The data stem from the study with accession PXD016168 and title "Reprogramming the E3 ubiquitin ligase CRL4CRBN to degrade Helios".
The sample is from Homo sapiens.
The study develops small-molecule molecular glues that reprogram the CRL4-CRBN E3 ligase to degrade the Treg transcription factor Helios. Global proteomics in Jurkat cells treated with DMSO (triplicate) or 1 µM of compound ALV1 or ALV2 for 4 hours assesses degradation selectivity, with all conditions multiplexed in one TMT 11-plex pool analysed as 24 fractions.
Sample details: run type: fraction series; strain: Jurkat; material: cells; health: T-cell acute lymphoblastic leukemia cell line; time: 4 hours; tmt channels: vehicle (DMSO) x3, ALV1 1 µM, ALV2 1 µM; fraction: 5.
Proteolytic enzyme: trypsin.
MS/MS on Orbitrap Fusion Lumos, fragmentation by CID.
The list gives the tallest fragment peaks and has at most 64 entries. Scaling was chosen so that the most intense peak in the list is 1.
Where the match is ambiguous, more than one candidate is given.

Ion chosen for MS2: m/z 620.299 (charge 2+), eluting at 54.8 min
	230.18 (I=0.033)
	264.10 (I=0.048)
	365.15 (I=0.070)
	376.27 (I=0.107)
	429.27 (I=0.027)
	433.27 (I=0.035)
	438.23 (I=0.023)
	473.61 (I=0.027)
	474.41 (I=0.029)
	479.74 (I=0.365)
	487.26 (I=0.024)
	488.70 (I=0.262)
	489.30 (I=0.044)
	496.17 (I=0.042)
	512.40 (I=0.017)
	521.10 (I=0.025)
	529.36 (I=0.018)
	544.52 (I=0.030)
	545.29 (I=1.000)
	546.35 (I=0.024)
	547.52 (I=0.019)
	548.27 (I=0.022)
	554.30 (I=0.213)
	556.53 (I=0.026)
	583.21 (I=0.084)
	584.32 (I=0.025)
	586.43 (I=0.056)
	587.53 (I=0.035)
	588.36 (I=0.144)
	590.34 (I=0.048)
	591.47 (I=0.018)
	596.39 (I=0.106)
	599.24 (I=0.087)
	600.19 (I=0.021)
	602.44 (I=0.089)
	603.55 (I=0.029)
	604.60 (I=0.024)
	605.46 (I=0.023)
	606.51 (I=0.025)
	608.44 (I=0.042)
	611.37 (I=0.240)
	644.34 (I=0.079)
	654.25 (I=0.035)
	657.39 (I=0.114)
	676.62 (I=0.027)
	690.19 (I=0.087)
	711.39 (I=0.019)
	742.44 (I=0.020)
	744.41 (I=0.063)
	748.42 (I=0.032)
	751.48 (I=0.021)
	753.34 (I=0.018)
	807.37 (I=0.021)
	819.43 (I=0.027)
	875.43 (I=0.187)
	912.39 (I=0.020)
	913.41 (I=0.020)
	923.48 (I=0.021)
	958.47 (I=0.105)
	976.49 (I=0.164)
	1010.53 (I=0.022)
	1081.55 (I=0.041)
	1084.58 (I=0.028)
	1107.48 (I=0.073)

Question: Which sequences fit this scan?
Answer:
1. (+229.16)-GAEVASMTMN [high]

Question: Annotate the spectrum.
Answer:
264.10	y2
365.15	y3
496.17	y4
583.21	y5
654.25	y6
753.34	y7
487.26	b3
657.39	b5
744.41	b6
875.43	b7
976.49	b8
958.47	b8-H2O

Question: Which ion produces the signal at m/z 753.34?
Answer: Identity of m/z 753.34: y7 - the last 7 residues (VASMTMN), charge 1+.

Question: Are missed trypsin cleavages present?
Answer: Zero.

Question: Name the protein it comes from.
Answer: Anaphase-promoting complex subunit 7 (ANAPC7, Q9UJX3), residues 182 to 191.

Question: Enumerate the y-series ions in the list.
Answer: y2, y3, y4, y5, y6 and y7.